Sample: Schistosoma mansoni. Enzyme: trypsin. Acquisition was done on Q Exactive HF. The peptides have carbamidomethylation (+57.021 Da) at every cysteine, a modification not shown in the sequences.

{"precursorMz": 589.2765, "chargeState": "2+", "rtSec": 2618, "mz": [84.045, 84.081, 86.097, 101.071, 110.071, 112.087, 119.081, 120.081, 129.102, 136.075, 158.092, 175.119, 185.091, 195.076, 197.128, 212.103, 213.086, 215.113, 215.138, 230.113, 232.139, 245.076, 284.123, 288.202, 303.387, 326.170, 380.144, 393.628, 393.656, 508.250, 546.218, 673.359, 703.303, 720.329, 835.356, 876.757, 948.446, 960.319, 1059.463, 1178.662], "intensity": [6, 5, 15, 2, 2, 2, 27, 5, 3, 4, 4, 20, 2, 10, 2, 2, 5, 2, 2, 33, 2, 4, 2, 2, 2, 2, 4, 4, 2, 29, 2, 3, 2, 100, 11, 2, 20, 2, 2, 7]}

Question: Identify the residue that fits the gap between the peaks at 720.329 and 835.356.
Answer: With a residue mass of 115.027, aspartate (D) matches the gap of 115.027.

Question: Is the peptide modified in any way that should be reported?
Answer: No modification to report.

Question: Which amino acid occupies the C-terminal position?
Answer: Arginine (R).

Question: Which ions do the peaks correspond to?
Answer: y1 +R (175.12), y4 +AFD (508.25), y6 +PD (720.33), y7 +D (835.36), y8 +L (948.45), b2 +TQ (230.11), y1-17 (158.09), y6-17 (703.30), y9-17 (1059.46), b2-18 (212.10), b2-17 (213.09), b3-17 (326.17), internal-PDA (284.12), internal-PDAFD (546.22), imm(Q-17) (84.05), imm(L/I) (86.10), imm(Q) (101.07), imm(R-17) (112.09), imm(F) (120.08)

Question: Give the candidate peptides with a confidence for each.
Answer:
#1 TQLDPDAFDR [0.99]

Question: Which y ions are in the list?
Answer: y1, y4, y6, y7 and y8.

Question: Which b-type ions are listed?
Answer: b2.

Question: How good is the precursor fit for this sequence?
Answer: The expected m/z is 589.2778, making the error -2.3 ppm.

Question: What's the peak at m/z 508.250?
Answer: The signal at m/z 508.250 is annotated y4: the last 4 residues (AFDR), charge 1+.